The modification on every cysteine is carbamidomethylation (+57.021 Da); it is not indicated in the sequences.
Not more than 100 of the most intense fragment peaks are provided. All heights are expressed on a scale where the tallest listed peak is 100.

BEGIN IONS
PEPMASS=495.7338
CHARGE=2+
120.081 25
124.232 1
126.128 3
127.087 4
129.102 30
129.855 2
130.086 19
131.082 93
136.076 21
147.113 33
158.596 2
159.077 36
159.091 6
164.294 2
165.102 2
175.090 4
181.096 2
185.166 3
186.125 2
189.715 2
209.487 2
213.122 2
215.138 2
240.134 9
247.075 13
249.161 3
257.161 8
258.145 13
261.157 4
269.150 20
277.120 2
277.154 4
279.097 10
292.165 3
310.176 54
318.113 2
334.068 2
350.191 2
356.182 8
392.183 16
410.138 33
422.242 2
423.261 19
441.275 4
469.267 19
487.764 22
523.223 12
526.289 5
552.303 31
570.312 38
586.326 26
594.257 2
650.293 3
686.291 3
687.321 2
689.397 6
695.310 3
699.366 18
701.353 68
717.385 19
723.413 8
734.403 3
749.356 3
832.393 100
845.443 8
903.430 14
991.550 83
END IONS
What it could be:
1. SAMDYLYK: high, 99%
Modified residues: none
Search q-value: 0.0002
Protein: Uncharacterized protein LOC113497753 (LOC113497753, A0A7E5VY40)
Protein positions: 426-433
Organism: Trichoplusia ni
Order not fixed by the main ion series: none
Labelled peaks: 832.393 y6, 131.082 a2, 701.353 y5, 310.176 y2, 159.077 b2, 147.113 y1, 410.138 internal MDY, 129.102 y1-18, 586.326 y4, 136.076 imm Y, 130.086 y1-17, 423.261 y3, 392.183 internal DYL, 903.430 y7, 247.075 internal MD, 523.223 internal MDYL, 279.097 internal DY, 277.154 internal YL, 292.165 y2-18, 249.161 internal YL-28, 318.113 internal AMD

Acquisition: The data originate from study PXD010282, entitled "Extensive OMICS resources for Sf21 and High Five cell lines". The study's record names Spodoptera frugiperda and Trichoplusia ni. Cell pellets lysed by sonication in RapiGest, reduced/alkylated, TCA precipitated, LysC/trypsin digested, HLB desalted, offline high-pH RP fractionation into 10 pooled fractions; nanoLC-MS/MS DDA HCD on Orbitrap Fusion Lumos. Protease for the digest: trypsin. Processing: isotope clusters collapsed and converted to charge 1; other peaks left as measured.